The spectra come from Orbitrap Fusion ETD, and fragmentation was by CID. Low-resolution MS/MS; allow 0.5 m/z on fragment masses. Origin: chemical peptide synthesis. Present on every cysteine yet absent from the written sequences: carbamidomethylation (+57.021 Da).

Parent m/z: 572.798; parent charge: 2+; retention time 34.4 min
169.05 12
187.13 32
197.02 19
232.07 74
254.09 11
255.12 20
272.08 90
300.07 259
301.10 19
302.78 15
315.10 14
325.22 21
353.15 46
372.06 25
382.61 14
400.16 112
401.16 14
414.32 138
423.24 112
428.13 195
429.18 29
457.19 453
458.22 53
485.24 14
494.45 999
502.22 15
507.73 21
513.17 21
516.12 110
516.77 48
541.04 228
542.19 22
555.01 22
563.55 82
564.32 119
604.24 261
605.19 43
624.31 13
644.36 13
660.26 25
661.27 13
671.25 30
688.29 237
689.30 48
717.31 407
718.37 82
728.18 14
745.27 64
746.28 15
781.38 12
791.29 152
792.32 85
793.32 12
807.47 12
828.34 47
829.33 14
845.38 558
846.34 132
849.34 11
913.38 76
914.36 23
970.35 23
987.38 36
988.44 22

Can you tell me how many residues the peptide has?
It has 10 residues.

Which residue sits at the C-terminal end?
R, arginine.

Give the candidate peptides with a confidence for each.
LWQLM(ox)GPAGR 99%

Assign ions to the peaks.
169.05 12 none
187.13 32 none
197.02 19 none
232.07 74 y(2)
254.09 11 none
255.12 20 none
272.08 90 a(2)
300.07 259 b(2)
301.10 19 none
302.78 15 none
315.10 14 none
325.22 21 none
353.15 46 none
372.06 25 none
382.61 14 none
400.16 112 y(4) or a(3)
401.16 14 none
414.32 138 none
423.24 112 y(8)^2+
428.13 195 b(3)
429.18 29 b(3) M+1
457.19 453 y(5)
458.22 53 y(5) M+1
485.24 14 none
494.45 999 none
502.22 15 none
507.73 21 none
513.17 21 a(4)
516.12 110 y(9)^2+
516.77 48 none
541.04 228 none
542.19 22 none
555.01 22 none
563.55 82 precursor-18^2+
564.32 119 none
604.24 261 y(6)
605.19 43 y(6) M+1
624.31 13 none
644.36 13 none
660.26 25 a(5)
661.27 13 none
671.25 30 b(5)-17
688.29 237 b(5)
689.30 48 b(5) M+1
717.31 407 y(7)
718.37 82 y(7) M+1
728.18 14 none
745.27 64 b(6)
746.28 15 b(6) M+1
781.38 12 none
791.29 152 none
792.32 85 none
793.32 12 none
807.47 12 none
828.34 47 y(8)-17
829.33 14 y(8)-17 M+1
845.38 558 y(8)
846.34 132 y(8) M+1
849.34 11 none
913.38 76 b(8)
914.36 23 b(8) M+1
970.35 23 b(9)
987.38 36 none
988.44 22 none

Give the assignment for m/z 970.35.
That peak, m/z 970.35, is b(9): the first 9 residues (LWQLMGPAG), charge 1+.

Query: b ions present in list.
b2, b3, b5, b6, b8 and b9.

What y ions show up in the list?
y2, y5, y6, y7, y8 and y9.